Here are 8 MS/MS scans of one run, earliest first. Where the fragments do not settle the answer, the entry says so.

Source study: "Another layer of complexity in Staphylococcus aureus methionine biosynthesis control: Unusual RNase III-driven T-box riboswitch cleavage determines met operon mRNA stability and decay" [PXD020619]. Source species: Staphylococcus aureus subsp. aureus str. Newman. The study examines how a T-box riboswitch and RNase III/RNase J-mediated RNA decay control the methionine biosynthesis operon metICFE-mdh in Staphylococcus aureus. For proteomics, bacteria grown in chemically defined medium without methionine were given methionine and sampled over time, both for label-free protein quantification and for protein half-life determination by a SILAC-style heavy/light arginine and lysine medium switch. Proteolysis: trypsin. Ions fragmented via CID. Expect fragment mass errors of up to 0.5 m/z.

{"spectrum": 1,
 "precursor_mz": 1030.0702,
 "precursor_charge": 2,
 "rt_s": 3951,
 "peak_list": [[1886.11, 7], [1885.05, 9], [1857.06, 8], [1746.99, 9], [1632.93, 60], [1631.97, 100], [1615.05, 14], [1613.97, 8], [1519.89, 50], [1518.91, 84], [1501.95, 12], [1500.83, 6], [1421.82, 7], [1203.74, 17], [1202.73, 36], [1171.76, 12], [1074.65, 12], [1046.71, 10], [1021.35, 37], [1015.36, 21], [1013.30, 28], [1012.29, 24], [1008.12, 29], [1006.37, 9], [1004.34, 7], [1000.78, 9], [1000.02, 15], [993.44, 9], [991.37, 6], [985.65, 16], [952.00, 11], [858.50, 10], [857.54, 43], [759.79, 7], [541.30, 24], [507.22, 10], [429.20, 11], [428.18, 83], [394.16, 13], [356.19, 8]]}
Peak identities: 857.54: y8, 985.65: y9 +K, 1171.76: y11 +SV, 1421.82: y13 +SY, 1518.91: y14 +P, 759.79: y14^2+, 1631.97: y15 +I, 1746.99: y16 +D, 428.18: b3 +(cam)-RVD, 541.30: b4 +I, 1074.65: b9, 1202.73: b10 +K, 1885.05: b17, 1500.83: y14-H2O, 1501.95: y14-NH3, 1613.97: y15-H2O, 1615.05: y15-NH3, 1046.71: a9, 1857.06: a17, 1021.35: prec-H2O^2+, 429.20: b3 iso1, 858.50: y8 iso1, 1203.74: b10 iso1, 1519.89: y14 iso1, 1632.93: y15 iso1, 1886.11: b17 iso1
Hits:
1. (cam)-RVDIPSYSVKPGQTISVR - 0.40
2. anything else - 0.60
Observed mass: 2058.126 Da

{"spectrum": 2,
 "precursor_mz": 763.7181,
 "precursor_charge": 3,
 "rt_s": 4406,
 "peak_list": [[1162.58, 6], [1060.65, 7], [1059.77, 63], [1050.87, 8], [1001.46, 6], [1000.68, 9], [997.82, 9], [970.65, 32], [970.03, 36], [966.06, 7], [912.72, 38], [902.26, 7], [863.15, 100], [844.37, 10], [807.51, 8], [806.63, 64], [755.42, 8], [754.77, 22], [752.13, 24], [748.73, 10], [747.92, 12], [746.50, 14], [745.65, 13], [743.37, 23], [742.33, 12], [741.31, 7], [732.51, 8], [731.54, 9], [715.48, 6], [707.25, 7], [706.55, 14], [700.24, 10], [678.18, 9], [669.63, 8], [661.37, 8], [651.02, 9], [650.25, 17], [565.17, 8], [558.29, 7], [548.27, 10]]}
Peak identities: no ion series assigned
Hits: no peptide assigned
Observed mass: 2288.132 Da

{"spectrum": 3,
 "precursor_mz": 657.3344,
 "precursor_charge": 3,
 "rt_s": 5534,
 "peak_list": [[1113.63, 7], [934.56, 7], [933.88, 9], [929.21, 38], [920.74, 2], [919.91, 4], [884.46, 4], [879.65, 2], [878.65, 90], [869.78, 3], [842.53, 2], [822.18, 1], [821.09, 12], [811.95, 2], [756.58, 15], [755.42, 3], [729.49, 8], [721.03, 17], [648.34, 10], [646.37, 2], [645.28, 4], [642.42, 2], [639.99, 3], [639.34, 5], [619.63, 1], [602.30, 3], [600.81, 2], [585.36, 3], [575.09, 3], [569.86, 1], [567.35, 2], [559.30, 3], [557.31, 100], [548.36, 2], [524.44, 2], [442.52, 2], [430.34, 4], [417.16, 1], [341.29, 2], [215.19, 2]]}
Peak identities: 602.30: y5, 575.09: y9^2+, 639.34: y10^2+ +E, 721.03: y11^2+ +Y, 756.58: y12^2+ +A, 821.09: y13^2+ +E, 878.65: y14^2+ +D, 929.21: y15^2+ +T, 215.19: b2 +IT, 341.29: y3-H2O, 585.36: y5-NH3, 919.91: y15-H2O^2+
Hits:
1. ITDEAYETFLK(cam)NEIAR - 0.65
2. anything else - 0.35
Observed mass: 1968.981 Da

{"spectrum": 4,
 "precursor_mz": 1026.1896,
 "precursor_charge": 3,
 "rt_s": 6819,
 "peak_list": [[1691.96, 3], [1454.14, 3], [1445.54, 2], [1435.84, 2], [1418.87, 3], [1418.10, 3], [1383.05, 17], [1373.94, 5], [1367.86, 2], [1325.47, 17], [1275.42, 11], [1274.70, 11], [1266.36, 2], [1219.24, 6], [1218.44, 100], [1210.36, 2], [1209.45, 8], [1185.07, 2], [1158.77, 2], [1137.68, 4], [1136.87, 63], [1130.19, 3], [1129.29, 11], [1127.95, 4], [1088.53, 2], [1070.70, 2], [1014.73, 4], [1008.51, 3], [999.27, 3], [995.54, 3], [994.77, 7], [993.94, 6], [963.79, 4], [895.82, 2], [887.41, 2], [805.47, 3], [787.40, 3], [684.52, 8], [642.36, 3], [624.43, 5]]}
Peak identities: 1070.70: y9, 1014.73: y17^2+, 1136.87: y19^2+ +PF, 1218.44: y20^2+ +Y, 1274.70: y21^2+ +I, 1325.47: y22^2+ +T, 1383.05: y23^2+ +D, 1418.10: y24^2+ +A, 642.36: b7, 805.47: b8 +Y, 1691.96: b16, 1367.86: y11-H2O, 624.43: b7-H2O, 787.40: b8-H2O, 1209.45: y20-H2O^2+ or y20-NH3^2+
Hits:
1. VAAADTIYPFTQAENVW(ox)LPNKNDIIEK - 0.35
2. anything else - 0.65
Observed mass: 3075.547 Da

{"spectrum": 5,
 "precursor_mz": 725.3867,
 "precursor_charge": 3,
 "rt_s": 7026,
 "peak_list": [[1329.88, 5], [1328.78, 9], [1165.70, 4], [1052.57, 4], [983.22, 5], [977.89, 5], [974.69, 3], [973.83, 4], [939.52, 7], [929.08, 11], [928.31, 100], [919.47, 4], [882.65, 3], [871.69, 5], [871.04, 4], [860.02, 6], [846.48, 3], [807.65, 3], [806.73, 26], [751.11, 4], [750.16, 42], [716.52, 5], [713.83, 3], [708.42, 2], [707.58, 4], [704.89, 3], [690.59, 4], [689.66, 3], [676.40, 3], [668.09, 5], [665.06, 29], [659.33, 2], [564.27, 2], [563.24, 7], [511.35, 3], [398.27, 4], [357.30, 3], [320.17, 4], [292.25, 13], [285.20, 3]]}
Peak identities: 882.65: y8, 1328.78: y12, 665.06: y12^2+, 750.16: y14^2+ +GL, 806.73: y15^2+ +L, 871.04: y16^2+ +E, 928.31: y17^2+ +N, 977.89: y18^2+ +V, 320.17: b2 +(cam)-YV, 563.24: b4 +NE, 676.40: b5 +L, 846.48: b7 +GL, 659.33: b5-NH3, 292.25: a2, 564.27: b4 iso1, 1329.88: y12 iso1
Hits:
1. (cam)-YVNELGLPAYDAHVLTLTK - 0.35
2. anything else - 0.65
Observed mass: 2173.138 Da

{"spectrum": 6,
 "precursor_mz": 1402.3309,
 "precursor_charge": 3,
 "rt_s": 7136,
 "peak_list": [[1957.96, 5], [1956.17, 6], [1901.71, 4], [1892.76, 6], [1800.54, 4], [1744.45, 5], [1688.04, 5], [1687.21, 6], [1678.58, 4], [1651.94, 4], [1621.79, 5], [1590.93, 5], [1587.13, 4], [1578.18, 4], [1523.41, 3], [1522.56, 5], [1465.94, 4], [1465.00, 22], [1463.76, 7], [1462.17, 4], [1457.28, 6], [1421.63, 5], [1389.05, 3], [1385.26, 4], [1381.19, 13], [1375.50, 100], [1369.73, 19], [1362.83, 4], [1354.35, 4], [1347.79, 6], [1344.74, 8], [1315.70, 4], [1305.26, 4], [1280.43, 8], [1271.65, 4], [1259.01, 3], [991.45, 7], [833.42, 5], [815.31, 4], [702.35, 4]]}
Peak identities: 833.42: y7, 991.45: y9 +SA, 1347.79: y12 +ENI, 1590.93: y14 +KD, 1280.43: y23^2+, 1465.00: y26^2+ +LQK, 1522.56: y27^2+ +D, 1587.13: y28^2+ +E, 1687.21: y30^2+ +AE, 1362.83: b24-H2O^2+
Hits:
1. QM(ox)QGEEIAEEDLQKAQEQAQAIEKDENISALMNAEQK at M+1 - 0.25
2. QM(ox)QGEEIAEEDLQKAQ(deam)EQAQAIEKDENISALMNAEQK - 0.10
3. QM(ox)QGEEIAEEDLQKAQEQAQ(deam)AIEKDENISALMNAEQK - 0.10
4. QM(ox)QGEEIAEEDLQKAQEQAQAIEKDEN(deam)ISALMNAEQK - 0.10
5. anything else - 0.45
Observed mass: 4203.971 Da (M+1 peak)

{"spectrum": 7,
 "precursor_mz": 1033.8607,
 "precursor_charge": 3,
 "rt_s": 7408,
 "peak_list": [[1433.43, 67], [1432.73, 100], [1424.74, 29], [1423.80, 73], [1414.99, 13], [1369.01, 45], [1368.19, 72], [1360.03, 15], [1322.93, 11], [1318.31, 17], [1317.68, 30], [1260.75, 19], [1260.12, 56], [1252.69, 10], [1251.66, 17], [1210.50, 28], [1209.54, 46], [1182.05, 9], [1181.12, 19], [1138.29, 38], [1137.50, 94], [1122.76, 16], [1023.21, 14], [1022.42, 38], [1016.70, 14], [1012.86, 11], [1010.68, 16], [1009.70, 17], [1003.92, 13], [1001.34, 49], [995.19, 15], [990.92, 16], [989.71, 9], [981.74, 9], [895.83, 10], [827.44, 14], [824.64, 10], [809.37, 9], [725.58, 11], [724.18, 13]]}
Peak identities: 725.58: y5, 824.64: y6 +V, 1009.70: y8 +NA, 1122.76: y9 +I, 1251.66: y10 +E, 1322.93: y11 +A, 1423.80: y12 +T, 1137.50: y20^2+, 1181.12: y21^2+ +S, 1209.54: y22^2+ +G, 1260.12: y23^2+ +T, 1368.19: y25^2+ +TD, 1001.34: y27^3+ +HE, 827.44: b8, 989.71: b19^2+, 724.18: b14-H2O^2+, 1252.69: y10 iso1, 1424.74: y12 iso1
Hits:
1. VHETDTGSPEVQIAVLTAEINAVNEH(cam)LR - 0.30
2. VHETDTGSPEVQIAVLTAEINAVNE(cam)HLR - 0.05
3. anything else - 0.65
These differ only in where the modification sits.
Observed mass: 3098.560 Da

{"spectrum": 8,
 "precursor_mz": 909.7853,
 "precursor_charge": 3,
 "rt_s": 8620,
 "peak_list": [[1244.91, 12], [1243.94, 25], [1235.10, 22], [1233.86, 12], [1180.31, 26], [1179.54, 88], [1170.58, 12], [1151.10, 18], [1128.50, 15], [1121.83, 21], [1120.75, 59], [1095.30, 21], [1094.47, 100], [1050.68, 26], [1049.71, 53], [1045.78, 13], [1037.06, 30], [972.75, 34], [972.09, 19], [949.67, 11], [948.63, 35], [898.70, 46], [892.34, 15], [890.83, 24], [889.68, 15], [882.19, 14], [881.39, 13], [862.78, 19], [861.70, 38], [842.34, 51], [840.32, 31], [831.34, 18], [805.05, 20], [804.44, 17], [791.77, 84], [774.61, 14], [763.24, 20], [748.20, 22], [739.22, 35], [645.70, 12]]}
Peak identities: no ion series assigned
Hits: no confident match
Observed mass: 2726.334 Da